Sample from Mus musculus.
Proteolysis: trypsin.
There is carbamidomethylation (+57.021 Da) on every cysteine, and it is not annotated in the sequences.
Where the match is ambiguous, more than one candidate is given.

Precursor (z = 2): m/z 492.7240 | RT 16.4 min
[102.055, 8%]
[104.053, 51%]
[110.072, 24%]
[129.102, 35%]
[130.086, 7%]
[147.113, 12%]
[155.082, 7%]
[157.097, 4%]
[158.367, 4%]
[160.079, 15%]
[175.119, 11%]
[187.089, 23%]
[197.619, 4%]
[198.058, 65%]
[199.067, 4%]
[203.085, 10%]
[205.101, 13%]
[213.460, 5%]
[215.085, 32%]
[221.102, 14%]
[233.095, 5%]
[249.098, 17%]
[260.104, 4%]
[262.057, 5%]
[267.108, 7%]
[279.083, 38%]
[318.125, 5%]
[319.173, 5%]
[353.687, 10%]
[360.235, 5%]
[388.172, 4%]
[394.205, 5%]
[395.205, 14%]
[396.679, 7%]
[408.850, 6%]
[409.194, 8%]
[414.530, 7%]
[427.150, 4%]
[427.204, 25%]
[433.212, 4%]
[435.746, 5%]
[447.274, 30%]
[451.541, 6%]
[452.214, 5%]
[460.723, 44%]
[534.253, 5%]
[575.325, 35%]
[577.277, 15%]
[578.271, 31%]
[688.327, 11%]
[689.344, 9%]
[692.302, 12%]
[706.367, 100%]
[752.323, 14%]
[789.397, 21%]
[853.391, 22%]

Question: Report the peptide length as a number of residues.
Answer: 8 amino acid residues.

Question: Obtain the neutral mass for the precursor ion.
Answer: Neutral mass: 983.433 Da; formula: (m/z − 1.00728) × 2.

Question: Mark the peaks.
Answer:
y1	147.113
y3	360.235
y5	575.325
y6	706.367
y6++	353.687
y7++	427.204
b2	279.083
y1-H2O	129.102
y1-NH3	130.086
y6-NH3	689.344
y7-CH4SO++	395.205
b2-CH4SO	215.085
precursor-CH4SO++	460.723
M immonium	104.053

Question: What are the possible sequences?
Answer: MM[+15.9949]MQSGRK
Conf.: almost certain

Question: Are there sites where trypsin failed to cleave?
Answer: Yes; the enzyme missed 1, after R7.

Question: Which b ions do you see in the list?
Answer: b2.

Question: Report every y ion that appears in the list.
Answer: y1, y3, y5, y6 and y7.